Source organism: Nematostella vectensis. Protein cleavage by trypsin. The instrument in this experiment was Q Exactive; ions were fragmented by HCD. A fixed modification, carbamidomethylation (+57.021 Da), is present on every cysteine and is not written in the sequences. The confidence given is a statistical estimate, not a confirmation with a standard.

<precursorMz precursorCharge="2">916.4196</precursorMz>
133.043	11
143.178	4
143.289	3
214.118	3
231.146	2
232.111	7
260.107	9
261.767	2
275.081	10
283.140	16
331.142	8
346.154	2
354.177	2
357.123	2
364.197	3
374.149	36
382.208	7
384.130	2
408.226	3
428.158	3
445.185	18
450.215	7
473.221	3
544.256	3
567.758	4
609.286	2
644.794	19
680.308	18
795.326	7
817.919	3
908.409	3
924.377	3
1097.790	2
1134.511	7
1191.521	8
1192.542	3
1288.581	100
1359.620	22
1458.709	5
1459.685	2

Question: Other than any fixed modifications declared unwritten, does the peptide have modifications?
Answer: No modification to report.

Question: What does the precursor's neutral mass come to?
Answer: Applying (m/z − 1.00728) × 2 yields 1830.825 Da.

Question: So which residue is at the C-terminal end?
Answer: Arginine [R].

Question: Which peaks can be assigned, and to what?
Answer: y4 = 450.215; y6 = 680.308; y7 = 795.326; y8 = 924.377; y10 = 1134.511; y10(2+) = 567.758; y11 = 1191.521; y12 = 1288.581; y12(2+) = 644.794; y13 = 1359.620; y14 = 1458.709; b2 = 214.118; b3 = 374.149; b4 = 473.221; b5 = 544.256; b3-NH3 = 357.123; a3 = 346.154; int(CV-CO) = 232.111; int(CV) = 260.107; int(NC) = 275.081; int(CVA) = 331.142; int(NCVA) = 445.185; int(PGPIED) = 609.286; C(cam) immonium = 133.043

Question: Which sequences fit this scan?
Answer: VNCVAPGPIEDTEGMSR (confidence 99%)

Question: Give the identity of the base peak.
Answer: m/z 1288.581 represents y12, namely the last 12 residues (PGPIEDTEGMSR), charge 1+.

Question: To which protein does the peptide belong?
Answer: Peroxisomal 2,4-dienoyl-CoA reductase [(3E)-enoyl-CoA-producing] (NEMVEDRAFT_v1g219165, A7SXR1), residues 189 to 205; it is shared, with other genes numbering 1.

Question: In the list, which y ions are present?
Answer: y4, y6, y7, y8, y10, y11, y12, y13 and y14.